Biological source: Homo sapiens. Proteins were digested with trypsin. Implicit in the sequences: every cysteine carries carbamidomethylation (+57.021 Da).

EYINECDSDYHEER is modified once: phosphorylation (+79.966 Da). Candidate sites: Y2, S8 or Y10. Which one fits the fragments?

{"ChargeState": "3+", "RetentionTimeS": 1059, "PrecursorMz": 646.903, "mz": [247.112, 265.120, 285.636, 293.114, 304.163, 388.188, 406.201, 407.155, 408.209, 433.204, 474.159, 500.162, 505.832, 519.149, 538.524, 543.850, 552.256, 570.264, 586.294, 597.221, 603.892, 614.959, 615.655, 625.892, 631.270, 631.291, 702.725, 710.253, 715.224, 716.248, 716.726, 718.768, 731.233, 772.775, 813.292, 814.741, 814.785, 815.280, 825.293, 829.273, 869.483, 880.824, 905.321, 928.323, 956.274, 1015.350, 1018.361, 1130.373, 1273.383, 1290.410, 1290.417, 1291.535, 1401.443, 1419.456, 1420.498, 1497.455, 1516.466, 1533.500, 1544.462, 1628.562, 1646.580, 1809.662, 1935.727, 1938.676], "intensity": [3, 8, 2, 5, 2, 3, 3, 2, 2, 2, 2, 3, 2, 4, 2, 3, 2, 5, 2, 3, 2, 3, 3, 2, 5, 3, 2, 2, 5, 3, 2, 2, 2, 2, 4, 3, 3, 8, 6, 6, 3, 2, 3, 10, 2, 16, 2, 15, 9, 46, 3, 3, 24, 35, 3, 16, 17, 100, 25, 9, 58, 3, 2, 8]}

y5++ at 407.155, y5 at 813.292 and y6 at 928.323 will fit Y10 but will not fit S8. Looking at y9 at 1290.410, y11 at 1533.500 and y12 at 1646.580, the match is with Y10, not with Y2. The modification is assigned to Y10: EYINECDSDY[Phospho]HEER.

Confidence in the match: very high, 99%
Fragment annotation: a2 (265.120); y4++ (285.636); b2 (293.114); y2 (304.163); b3-H2O (388.188); b3 (406.201); y5++ (407.155); y3 (433.204); NECD internal (519.149); y4-H2O (552.256); y4 (570.264); b5-H2O (631.270); y5 (813.292); y12-H2O++ (814.785); y12-NH3++ (815.280); y13++ (905.321); y6 (928.323); y7 (1015.350); y8 (1130.373); y9-NH3 (1273.383); y9 (1290.410); y10-H2O (1401.443); y10 (1419.456); y11-NH3 (1516.466); y11 (1533.500); y12-H2O (1628.562); y12 (1646.580); y13 (1809.662)